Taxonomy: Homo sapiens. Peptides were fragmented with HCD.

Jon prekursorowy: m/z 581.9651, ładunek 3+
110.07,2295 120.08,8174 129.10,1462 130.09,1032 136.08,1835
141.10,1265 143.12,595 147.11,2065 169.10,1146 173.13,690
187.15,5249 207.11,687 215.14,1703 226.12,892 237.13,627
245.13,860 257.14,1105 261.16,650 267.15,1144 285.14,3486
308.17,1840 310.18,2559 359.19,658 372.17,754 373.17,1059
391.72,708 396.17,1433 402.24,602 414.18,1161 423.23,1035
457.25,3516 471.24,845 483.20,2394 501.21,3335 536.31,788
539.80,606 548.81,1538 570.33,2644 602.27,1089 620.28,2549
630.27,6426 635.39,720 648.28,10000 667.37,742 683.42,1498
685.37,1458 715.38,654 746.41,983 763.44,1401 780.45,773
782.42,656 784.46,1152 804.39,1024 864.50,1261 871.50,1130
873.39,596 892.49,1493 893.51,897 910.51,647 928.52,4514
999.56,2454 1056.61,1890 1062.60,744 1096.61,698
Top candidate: HFESFPAGSTLIFYK
Conf.: 0.99
Mods: none
Formula: C85H118N18O22
Share of listed intensity explained: 76%
Source protein: Torsin-1A-interacting protein 2 (TOR1AIP2, Q8NFQ8)
Position in protein: 366-380
Taxon: Homo sapiens
Neutral mass: 1742.873 Da
Identified fragments: 110.07: immonium H | 120.08: immonium F | 129.10: y1-H2O+ | 130.09: y1-NH3+ | 136.08: immonium Y | 141.10: PA-CO internal | 147.11: y1+ | 169.10: PA internal | 187.15: TL-CO internal | 215.14: TL internal | 226.12: PAG internal | 257.14: a2+ | 261.16: IF internal | 285.14: b2+ | 310.18: y2+ | 359.19: GSTL internal | 373.17: b6++ | 396.17: b3-H2O+ | 414.18: b3+ | 457.25: y3+ | 483.20: b4-H2O+ | 501.21: b4+ | 539.80: y10-H2O++ | 548.81: y10++ | 570.33: y4+ | 620.28: a5+ | 630.27: b5-H2O+ | 648.28: b5+ | 683.42: y5+ | 784.46: y6+ | 871.50: y7+ | 873.39: b8+ | 910.51: y8-H2O+ | 928.52: y8+ | 999.56: y9+ | 1096.61: y10+